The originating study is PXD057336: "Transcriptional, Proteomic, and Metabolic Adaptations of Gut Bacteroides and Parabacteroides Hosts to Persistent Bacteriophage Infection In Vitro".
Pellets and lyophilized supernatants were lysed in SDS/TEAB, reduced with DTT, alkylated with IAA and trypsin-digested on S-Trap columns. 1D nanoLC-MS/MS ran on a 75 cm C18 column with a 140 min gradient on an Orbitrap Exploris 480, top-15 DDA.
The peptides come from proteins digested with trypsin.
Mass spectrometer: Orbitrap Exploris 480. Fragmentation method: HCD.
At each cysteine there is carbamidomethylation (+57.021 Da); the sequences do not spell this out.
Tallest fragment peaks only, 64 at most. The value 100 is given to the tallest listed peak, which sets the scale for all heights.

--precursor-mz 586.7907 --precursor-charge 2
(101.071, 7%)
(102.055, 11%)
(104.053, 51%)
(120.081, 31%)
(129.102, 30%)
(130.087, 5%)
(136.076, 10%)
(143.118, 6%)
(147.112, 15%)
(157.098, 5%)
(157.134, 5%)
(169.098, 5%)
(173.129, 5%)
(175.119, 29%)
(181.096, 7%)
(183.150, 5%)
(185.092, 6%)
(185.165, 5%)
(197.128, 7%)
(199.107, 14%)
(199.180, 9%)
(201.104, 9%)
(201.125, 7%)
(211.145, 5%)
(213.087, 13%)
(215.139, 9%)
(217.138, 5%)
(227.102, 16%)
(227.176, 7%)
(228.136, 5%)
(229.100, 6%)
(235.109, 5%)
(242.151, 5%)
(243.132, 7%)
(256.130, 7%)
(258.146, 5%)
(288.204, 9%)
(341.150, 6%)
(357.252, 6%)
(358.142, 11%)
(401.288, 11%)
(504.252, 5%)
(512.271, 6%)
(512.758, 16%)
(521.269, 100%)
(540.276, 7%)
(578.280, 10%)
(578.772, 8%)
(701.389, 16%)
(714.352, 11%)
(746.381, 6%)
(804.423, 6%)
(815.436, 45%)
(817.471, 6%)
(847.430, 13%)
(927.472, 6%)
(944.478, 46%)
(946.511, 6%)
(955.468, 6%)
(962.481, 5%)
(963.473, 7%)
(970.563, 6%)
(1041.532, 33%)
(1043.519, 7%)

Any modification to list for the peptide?
No.

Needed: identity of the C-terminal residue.
R, that is, arginine.

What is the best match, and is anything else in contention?
MPENNGEIIR (firm)

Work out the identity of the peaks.
immonium E 102.055
immonium M 104.053
y1 175.119
int PE-28 199.107
int II-28 199.180
a2 201.104
int EI-28 215.139
int PE 227.102
int II 227.176
b2 229.100
int EI 243.132
y2 288.204
b3 358.142
y3 401.288
y9-17(2+) 512.758
y9(2+) 521.269
precursor-17(2+) 578.280
y6 701.389
y7 815.436
y8 944.478
y9 1041.532